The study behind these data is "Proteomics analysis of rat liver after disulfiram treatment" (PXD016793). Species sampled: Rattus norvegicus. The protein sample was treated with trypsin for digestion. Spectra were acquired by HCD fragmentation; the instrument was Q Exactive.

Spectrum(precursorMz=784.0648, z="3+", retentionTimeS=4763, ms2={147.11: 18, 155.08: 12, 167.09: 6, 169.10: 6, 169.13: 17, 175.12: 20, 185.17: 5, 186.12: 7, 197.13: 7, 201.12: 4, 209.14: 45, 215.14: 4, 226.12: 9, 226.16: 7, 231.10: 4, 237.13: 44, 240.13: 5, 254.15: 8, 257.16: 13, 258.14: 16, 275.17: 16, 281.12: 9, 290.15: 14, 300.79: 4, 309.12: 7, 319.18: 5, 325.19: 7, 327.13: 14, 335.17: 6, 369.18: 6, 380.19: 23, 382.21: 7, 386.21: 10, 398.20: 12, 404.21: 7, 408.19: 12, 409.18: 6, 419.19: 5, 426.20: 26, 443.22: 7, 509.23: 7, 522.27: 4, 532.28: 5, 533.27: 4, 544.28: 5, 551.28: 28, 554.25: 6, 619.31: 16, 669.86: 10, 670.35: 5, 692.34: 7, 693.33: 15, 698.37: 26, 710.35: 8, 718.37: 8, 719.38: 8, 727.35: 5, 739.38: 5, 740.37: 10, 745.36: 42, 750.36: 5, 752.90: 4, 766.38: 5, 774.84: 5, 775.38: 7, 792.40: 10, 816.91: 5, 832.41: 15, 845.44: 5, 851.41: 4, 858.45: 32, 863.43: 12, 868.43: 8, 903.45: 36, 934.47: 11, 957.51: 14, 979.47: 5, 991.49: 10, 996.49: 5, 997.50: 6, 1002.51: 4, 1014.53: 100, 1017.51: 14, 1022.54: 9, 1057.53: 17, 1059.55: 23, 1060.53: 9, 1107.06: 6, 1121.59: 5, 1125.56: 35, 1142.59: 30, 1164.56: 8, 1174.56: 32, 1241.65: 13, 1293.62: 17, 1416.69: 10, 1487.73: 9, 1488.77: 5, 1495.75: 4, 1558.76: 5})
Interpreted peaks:
- y1, 175.12
- a2, 209.14
- b2, 237.13
- y2, 290.15
- b4, 409.18
- y3, 419.19
- y8-H2O^2, 443.22
- b5, 522.27
- y4, 532.28
- y5, 619.31
- b7, 693.33
- y6, 718.37
- b8-NH3, 775.38
- b8, 792.40
- b17^2, 816.91
- y7, 832.41
- b9-H2O, 845.44
- b9, 863.43
- y8, 903.45
- b10, 934.47
- b11, 991.49
- y9, 1002.51
- y21^2, 1057.53
- y10, 1059.55
- y22^2, 1107.06
- y11, 1174.56
- y13, 1416.69
- y14, 1487.73
- y15, 1558.76
Assignment: HVGDLGNVAAGK(cam)DGVANVSIEDR, probability 90%
Elemental formula: C97H160N32O36 | Calculated mass: 2349.1673 Da | Error: +2.2 ppm | Intensity explained: 32% | Cleavages seen: 20 of 22 | Neutral mass: 2349.173 Da | Residues the ladder does not order: G3-D4, G6-N7